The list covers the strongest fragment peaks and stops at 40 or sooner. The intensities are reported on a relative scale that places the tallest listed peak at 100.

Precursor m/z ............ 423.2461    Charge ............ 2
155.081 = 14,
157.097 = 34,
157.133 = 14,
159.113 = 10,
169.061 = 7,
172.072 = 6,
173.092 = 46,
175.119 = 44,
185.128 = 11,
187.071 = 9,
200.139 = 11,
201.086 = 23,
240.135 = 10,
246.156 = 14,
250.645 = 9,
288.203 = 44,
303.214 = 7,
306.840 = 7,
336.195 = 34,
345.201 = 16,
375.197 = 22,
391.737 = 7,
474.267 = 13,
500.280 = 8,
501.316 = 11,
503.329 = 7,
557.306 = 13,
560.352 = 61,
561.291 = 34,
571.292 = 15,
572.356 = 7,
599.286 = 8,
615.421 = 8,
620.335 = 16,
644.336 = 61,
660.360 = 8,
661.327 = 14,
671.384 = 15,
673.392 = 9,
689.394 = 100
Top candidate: GVEGSLKR - 0.99
Chemical formula: C35H64N12O12
Monoisotopic mass: 844.4767 Da
Mass error: +1.2 ppm
Intensity explained: 33%
Ions assigned: 689.394: y6; 560.352: y5; 175.119: y1; 157.097: b2; 345.201: y6^2; 303.214: y2; 503.329: y4

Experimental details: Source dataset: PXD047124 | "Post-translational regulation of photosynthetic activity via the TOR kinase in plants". The biological material was derived from Nicotiana benthamiana. Digestion: trypsin. Fragmentation: HCD; instrument: Q Exactive.